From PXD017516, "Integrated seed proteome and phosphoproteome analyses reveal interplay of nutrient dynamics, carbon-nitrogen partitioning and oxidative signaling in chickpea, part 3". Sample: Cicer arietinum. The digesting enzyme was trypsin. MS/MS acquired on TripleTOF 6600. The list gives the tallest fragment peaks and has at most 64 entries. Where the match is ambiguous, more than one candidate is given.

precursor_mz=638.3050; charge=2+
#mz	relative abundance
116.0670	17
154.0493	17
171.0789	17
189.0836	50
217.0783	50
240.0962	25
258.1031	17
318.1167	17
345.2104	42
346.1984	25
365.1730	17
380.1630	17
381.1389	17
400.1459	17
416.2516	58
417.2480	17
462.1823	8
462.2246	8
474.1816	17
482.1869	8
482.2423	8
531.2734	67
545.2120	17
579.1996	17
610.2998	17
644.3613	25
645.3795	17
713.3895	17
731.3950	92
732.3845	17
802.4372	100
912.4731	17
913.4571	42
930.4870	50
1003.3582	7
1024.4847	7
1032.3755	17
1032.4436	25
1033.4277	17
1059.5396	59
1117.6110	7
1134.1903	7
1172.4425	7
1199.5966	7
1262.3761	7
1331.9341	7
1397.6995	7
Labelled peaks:
345.21: y3 +PTK
416.25: y4 +A
531.27: y5 +D
644.36: y6 +I
731.40: y7 +S
802.44: y8 +A
930.49: y9 +Q
1059.54: y10 +E
217.08: b2 +SE
474.18: b4 +EQ
545.21: b5 +A
713.39: y7-H2O
912.47: y9-H2O
913.46: y9-NH3
189.08: a2
First choice: SEEQASIDAPTK, probability 0.99
Elemental formula: C52H86N14O23
Monoisotopic mass: 1274.5990 Da
Bonds covered: 8 of 11
From protein: Golgin candidate 2 isoform X1 (LOC101500353, A0A1S2YEK4)
Order taken from the database: S1-E2, P10-K12